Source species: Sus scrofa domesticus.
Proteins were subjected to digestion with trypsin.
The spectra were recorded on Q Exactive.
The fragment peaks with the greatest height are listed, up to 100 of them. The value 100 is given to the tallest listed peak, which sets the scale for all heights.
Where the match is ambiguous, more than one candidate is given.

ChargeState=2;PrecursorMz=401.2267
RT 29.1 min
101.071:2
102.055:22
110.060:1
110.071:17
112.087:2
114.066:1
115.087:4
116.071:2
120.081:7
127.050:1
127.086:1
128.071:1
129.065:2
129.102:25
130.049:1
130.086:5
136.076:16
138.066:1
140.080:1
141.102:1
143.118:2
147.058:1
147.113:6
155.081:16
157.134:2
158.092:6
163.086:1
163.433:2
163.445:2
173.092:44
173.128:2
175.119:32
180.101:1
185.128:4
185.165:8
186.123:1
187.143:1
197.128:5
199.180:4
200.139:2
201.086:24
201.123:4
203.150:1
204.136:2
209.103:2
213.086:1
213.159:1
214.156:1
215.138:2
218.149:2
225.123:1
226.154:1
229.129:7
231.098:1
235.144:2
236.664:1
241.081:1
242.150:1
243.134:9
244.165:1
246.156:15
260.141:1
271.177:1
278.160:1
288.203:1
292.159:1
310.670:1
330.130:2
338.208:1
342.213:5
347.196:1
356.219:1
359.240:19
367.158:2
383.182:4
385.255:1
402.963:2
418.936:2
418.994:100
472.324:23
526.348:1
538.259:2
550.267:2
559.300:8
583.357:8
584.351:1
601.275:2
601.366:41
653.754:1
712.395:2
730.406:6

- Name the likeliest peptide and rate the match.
  AEELLAR, 98%

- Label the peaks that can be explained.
  * 173.092 = a2
* 601.366 = y5
* 175.119 = y1
* 201.086 = b2
* 472.324 = y4
* 102.055 = immonium E
* 359.240 = y3
* 246.156 = y2
* 243.134 = int. EL
* 583.357 = y5-H2O
* 229.129 = y2-NH3
* 158.092 = y1-NH3
* 730.406 = y6
* 342.213 = y3-NH3
* 185.128 = int. LA
* 157.134 = int. LA-CO
* 330.130 = b3
* 712.395 = y6-H2O
* 112.087 = immonium R-NH3
* 215.138 = int. EL-CO
* 356.219 = int. ELL
* 236.664 = y4^2+
* 225.123 = int. EL-H2O
* 338.208 = int. ELL-H2O